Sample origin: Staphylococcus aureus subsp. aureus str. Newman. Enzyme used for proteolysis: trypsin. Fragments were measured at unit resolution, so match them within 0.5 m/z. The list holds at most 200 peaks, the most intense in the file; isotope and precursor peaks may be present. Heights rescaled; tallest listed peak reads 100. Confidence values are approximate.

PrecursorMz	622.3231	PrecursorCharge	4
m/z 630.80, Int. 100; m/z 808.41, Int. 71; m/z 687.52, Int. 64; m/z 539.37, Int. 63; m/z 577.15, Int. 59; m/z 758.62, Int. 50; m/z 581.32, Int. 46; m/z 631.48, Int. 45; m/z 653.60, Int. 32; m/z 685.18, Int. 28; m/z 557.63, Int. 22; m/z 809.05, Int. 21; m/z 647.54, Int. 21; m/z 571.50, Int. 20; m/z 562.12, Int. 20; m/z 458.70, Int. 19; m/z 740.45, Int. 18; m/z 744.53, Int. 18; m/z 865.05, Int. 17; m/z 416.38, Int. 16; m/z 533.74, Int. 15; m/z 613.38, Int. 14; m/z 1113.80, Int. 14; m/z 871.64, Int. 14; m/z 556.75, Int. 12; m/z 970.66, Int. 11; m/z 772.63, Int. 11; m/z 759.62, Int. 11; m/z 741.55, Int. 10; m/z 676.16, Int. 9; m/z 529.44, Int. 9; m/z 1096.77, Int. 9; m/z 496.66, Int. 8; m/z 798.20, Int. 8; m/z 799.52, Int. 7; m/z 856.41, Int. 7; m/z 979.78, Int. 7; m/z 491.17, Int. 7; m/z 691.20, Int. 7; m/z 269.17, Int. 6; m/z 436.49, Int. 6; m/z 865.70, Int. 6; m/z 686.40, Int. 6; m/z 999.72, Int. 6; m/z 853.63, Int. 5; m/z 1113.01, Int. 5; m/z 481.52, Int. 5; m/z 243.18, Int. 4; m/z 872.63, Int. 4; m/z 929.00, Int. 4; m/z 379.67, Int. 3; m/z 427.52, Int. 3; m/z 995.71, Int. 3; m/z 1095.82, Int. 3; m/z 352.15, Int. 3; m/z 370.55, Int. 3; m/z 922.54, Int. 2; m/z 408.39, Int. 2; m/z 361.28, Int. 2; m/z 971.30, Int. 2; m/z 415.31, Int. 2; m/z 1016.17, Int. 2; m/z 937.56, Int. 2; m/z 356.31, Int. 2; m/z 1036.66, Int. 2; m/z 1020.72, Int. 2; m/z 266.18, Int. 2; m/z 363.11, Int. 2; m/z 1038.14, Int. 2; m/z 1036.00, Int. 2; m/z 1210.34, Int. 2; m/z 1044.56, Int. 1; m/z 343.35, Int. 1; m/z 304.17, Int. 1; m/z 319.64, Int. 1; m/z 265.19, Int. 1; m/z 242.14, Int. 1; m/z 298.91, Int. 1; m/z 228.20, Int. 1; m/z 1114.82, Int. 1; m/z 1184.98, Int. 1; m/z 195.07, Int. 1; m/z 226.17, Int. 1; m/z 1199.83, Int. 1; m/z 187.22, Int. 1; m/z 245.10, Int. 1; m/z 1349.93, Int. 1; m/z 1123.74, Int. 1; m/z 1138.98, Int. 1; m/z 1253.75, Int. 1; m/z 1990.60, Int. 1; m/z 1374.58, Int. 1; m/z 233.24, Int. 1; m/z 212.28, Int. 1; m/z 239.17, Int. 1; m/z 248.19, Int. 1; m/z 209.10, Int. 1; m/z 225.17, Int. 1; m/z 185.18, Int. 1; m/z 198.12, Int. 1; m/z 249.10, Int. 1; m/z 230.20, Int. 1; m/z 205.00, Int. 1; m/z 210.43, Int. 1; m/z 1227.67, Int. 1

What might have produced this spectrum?
1. HQIEGHDVMNVINQLQTLFNK(+8) (prob. 0.99)

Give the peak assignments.
630.80 is b11 2+; 808.41 is b14 2+; 687.52 is b12 2+; 539.37 is b14 3+; 577.15 is b15 3+; 758.62 is y6; 581.32 is b10 2+; 653.60 is b17 3+; 557.63 is y9 2+; 458.70 is b12 3+ or b8 2+; 740.45 is b19 3+ or y6-H2O; 744.53 is b13 2+; 865.05 is b15 2+; 416.38 is y3; 533.74 is b14-H2O 3+ or b14-NH3 3+; 1113.80 is y9; 871.64 is y7; 970.66 is b17-H2O 2+; 759.62 is y6 13C; 529.44 is y4; 1096.77 is y9-NH3; 979.78 is b17 2+; 691.20 is b18 3+; 436.49 is y7 2+; 999.72 is y8; 853.63 is y7-H2O; 872.63 is y7 13C; 929.00 is b16 2+; 1095.82 is y9-H2O; 361.28 is b3-H2O; 1114.82 is y9 13C

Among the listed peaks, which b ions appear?
b10, b11, b12, b13, b14, b15, b16, b17 and b18.

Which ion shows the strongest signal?
Peak m/z 630.80 -> b11 2+: the first 11 residues (HQIEGHDVMNV), charge 2+.